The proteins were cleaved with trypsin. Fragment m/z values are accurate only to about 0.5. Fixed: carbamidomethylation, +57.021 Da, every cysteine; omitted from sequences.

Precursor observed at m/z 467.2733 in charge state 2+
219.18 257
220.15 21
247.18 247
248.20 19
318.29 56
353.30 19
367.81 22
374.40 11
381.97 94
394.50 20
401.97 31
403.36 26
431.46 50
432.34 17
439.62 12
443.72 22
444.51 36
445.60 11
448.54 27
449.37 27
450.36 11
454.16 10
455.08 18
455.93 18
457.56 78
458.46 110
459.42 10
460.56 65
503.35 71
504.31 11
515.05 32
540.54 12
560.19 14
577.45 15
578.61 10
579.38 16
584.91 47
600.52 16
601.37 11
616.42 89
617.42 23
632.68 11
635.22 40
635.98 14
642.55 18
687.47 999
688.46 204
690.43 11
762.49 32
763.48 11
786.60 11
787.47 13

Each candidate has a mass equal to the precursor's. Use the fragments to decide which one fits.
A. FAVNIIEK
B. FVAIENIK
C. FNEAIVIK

Answer: B
Matched b and y fragment ions: 6 for A, 10 for B and 2 for C.

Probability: 0.99
Ion assignments: a2 = 219.18 | b2 = 247.18 | b3 = 318.29 | a4 = 403.36 | b4 = 431.46 | b4 13C = 432.34 | prec-18^2 = 458.46 | y4 = 503.35 | y4 13C = 504.31 | y5 = 616.42 | y5 13C = 617.42 | y6 = 687.47 | y6 13C = 688.46